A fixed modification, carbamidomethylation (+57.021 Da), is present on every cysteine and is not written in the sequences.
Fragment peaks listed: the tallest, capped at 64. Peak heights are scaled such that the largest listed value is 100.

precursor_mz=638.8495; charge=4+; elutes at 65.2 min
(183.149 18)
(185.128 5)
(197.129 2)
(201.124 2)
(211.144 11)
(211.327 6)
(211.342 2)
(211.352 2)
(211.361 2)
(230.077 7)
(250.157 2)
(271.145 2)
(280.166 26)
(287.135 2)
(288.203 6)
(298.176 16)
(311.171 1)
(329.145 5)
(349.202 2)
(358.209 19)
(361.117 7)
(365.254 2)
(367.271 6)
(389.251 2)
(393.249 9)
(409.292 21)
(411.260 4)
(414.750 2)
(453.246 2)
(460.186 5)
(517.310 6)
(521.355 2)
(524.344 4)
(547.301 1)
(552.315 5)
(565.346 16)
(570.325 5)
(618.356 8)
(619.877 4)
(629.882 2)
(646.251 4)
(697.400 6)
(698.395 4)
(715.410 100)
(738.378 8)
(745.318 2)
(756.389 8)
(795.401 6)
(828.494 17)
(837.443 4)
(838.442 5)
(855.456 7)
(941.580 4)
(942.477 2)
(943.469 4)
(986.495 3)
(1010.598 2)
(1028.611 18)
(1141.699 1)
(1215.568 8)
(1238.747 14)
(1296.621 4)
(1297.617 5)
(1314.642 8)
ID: ALGQTVGEVMNDVPISILPTQTLR, firm, 99%
Modifications: none; Chemical formula: C111H190N30O36S; Calculated monoisotopic mass: 2551.3680 Da; Bond coverage: 16 of 23; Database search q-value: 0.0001; Protein match: IMP dehydrogenase (guaB, Q55552); Location: 90-113; Protein's organism: Synechocystis sp.; Observed mass: 2551.369 Da
Fragment ions: 288.203 (y2), 389.251 (y3), 517.310 (y4), 618.356 (y5), 715.410 (y6), 358.209 (y6++), 828.494 (y7), 414.750 (y7++), 941.580 (y8), 1028.611 (y9), 1141.699 (y10), 1238.747 (y11), 619.877 (y11++), 185.128 (b2), 570.325 (b6), 756.389 (b8), 855.456 (b9), 986.495 (b10), 1215.568 (b12), 1314.642 (b13), 697.400 (y6-H2O), 349.202 (y6-H2O++), 1010.598 (y9-H2O), 453.246 (b5-H2O), 552.315 (b6-H2O), 738.378 (b8-H2O), 837.443 (b9-H2O), 1296.621 (b13-H2O), 1297.617 (b13-NH3), 183.149 (int(PI-CO)), 197.129 (int(VP)), 201.124 (int(TV)), 211.144 (int(PI)), 230.077 (int(ND)), 280.166 (int(PIS-H2O)), 287.135 (int(GQT)), 298.176 (int(PIS)), 329.145 (int(NDV)), 361.117 (int(MND)), 411.260 (int(PISI)), 460.186 (int(VMND)), 524.344 (int(PISIL))

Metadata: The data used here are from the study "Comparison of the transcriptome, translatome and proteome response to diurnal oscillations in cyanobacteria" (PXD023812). Sample origin: Synechocystis sp. PCC 6803 substr. GT-I. Sample conditions: strain: PCC 6803 substrain GT-I; material: cells; medium: BG-11; setting: turbidostat photobioreactor, artificial day-night light regime, 7% CO2. Enzyme used for proteolysis: trypsin. Run on Q Exactive HF, fragmented with HCD.